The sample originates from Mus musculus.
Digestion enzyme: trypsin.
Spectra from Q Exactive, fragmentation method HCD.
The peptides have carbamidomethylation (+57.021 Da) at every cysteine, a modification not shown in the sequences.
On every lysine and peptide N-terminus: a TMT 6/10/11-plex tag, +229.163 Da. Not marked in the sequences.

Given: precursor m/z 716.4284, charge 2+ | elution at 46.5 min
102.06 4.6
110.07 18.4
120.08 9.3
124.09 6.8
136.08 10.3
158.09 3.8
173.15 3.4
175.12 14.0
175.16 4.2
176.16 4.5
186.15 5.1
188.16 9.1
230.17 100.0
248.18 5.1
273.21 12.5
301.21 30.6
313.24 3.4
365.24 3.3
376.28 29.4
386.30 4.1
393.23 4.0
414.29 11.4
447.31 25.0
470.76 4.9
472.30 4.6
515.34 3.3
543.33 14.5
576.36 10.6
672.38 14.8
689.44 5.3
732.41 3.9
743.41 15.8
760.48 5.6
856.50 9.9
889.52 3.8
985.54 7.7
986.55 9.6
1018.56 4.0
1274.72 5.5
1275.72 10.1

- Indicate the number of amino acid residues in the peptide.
  Peptide length = 9 residues.

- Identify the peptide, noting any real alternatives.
  ALEEALEAK
ID confidence: near certain
Lower-ranked matches: none in contention

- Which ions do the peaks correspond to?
  102.06: imm E, 230.17: cleaved tag, 273.21: a1, 301.21: b1, 376.28: y1, 386.30: a2, 414.29: b2, 447.31: y2, 515.34: a3, 543.33: b3, 576.36: y3, 672.38: b4, 689.44: y4, 743.41: b5, 760.48: y5, 856.50: b6, 889.52: y6, 985.54: b7, 1018.56: y7